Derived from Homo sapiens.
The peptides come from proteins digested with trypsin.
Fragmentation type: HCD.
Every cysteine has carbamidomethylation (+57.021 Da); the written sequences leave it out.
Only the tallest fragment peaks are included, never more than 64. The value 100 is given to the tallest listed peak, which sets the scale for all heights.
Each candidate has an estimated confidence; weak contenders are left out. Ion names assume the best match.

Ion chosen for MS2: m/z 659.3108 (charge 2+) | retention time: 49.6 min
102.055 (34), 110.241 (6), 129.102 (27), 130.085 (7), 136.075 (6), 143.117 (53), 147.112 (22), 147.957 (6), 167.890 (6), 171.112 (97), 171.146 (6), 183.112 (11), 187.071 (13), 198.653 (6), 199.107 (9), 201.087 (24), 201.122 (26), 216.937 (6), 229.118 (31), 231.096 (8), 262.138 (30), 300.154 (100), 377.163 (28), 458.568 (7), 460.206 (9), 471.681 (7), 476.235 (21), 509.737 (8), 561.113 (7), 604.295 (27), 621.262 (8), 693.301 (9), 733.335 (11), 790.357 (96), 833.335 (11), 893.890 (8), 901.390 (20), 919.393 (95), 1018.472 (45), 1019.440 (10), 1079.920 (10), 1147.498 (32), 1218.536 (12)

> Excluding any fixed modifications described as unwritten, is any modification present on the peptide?
Yes, deamidation on N11.

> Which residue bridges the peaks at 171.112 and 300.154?
A difference of 129.042 is observed; it matches glutamate (E), residue mass 129.043.

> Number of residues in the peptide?
Number of residues: 12.

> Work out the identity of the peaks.
mz,ion
102.055,immonium E
129.102,y1-H2O
130.085,y1-NH3
143.117,a2
147.112,y1
171.112,b2
187.071,EG internal
201.087,AE internal
201.122,EV-CO internal
229.118,EV internal
262.138,y2
300.154,b3
377.163,y3
460.206,y8^2
476.235,y4
509.737,y9^2
604.295,y5
733.335,y6
790.357,y7
901.390,y8-H2O
919.393,y8
1018.472,y9
1147.498,y10
1218.536,y11

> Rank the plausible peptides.
VAEVEGEQVDN(deam)K
Reliability: almost certain, 99%

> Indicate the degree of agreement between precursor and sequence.
Against the calculated m/z of 659.3121, the error is -1.9 ppm.